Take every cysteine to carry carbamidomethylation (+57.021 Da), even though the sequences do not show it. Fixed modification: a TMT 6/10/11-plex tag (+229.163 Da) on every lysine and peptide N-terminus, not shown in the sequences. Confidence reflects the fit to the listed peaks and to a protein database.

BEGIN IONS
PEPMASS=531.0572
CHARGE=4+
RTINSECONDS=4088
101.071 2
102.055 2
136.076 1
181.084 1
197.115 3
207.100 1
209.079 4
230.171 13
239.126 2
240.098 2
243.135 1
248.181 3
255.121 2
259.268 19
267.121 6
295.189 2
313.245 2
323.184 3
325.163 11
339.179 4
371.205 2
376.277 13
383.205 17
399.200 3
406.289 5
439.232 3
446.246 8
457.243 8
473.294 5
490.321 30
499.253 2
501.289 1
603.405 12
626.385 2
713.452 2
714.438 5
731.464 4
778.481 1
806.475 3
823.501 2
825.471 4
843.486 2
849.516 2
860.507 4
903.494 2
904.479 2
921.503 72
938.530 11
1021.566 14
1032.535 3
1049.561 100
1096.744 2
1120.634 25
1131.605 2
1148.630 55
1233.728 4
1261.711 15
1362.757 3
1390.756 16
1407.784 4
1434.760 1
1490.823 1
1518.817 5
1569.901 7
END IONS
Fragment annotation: 376.277 is y1 +K, 490.321 is y2 +N, 603.405 is y3 +L, 731.464 is y4 +Q, 860.507 is y5 +E, 806.475 is b5, 921.503 is b6 +D, 1049.561 is b7 +Q, 1148.630 is b8 +V, 1261.711 is b9 +I, 1390.756 is b10 +E, 1518.817 is b11 +Q, 473.294 is y2-NH3, 713.452 is y4-H2O, 714.438 is y4-NH3, 843.486 is y5-NH3, 626.385 is b4-NH3, 903.494 is b6-H2O, 904.479 is b6-NH3, 1032.535 is b7-NH3, 1131.605 is b8-NH3, 778.481 is a5, 1021.566 is a7, 1120.634 is a8, 1362.757 is a10, 1490.823 is a11, 243.135 is internal IE, 101.071 is imm Q, 102.055 is imm E, 136.076 is imm Y, 230.171 is cleaved tag
Peptide: RSGLYDQVIEQLNK
How sure: 99%
PTMs: only the fixed ones
Mass error: +0.1 ppm
Intensity explained: 73%
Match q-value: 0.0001
Order not fixed by the main ion series: R1-Y5

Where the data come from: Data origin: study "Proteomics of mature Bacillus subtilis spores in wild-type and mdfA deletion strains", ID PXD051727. The sample was taken from Bacillus subtilis PY79. Recorded for this sample: strain: PY79; material: mature spores; extract: high pH reversed-phase peptide fraction; fraction: 5. Enzyme: trypsin. For these measurements the instrument was Orbitrap Fusion.